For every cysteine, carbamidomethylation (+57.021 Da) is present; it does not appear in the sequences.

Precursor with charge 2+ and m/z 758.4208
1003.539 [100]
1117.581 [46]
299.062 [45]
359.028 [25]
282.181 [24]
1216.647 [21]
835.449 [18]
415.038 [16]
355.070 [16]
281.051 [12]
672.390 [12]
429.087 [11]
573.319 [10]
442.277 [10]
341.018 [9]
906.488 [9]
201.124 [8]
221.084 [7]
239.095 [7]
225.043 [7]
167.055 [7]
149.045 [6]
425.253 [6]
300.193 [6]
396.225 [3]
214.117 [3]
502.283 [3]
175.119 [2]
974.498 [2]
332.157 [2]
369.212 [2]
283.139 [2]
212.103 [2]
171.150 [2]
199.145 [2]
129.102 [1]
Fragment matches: 175.12 -> y1 +R | 442.28 -> y4 +PGL | 573.32 -> y5 +M | 672.39 -> y6 +V | 835.45 -> y7 +Y | 906.49 -> y8 +A | 1003.54 -> y9 +P | 1117.58 -> y10 +N | 1216.65 -> y11 +V | 201.12 -> b2 +LS | 300.19 -> b3 +V | 425.25 -> y4-NH3 | 282.18 -> b3-H2O | 171.15 -> int VV-CO | 199.15 -> int VV | 212.10 -> int NP | 214.12 -> int VN | 283.14 -> int NPA
Assignment: LSVVNPAYVMPGLR
ID confidence: 99%
Next best: none found
Chemical formula: C69H114N18O18S
Monoisotopic mass: 1514.8279 Da
Intensity explained: 61%
Bond coverage: 10 of 13
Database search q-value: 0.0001

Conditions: Species listed for the study: Spodoptera frugiperda and Trichoplusia ni. Sample conditions: strain: High Five; material: cells; extract: tryptic peptides, high pH reversed-phase prefractionated; method: MaxQuant Andromeda peak list, HCD FTMS. Proteins were digested with trypsin. Multiply charged fragments may be listed at their singly charged m/z, since the data were charge-deconvoluted.